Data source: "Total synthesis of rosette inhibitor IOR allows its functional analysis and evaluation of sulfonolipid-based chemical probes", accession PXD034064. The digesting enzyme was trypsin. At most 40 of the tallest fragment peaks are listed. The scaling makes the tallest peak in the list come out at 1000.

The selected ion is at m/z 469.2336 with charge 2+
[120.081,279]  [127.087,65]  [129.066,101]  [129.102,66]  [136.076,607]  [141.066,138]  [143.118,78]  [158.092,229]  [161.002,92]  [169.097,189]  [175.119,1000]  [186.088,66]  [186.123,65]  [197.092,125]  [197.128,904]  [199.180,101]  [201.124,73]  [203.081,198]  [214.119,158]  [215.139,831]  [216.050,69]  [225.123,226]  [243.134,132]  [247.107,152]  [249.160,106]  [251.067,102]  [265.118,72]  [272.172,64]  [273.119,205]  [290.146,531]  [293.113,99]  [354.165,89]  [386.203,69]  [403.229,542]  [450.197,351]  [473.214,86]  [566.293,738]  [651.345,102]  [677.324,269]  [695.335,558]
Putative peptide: ELEYIDR (prob. 0.99)
Mods: none
Molecular formula: C41H64N10O15
Error: -2.8 ppm
Explained intensity: 62%
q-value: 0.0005
Taxon: Salpingoeca rosetta
Observed mass: 936.453 Da
Order taken from the database: E1-L2
Ions assigned: 175.119 y1; 290.146 y2; 403.229 y3; 566.293 y4; 695.335 y5; 243.134 b2; 158.092 y1-NH3; 273.119 y2-NH3; 386.203 y3-NH3; 677.324 y5-H2O; 225.123 b2-H2O; 354.165 b3-H2O; 215.139 a2; 265.118 int EY-CO; 293.113 int EY; 136.076 immonium Y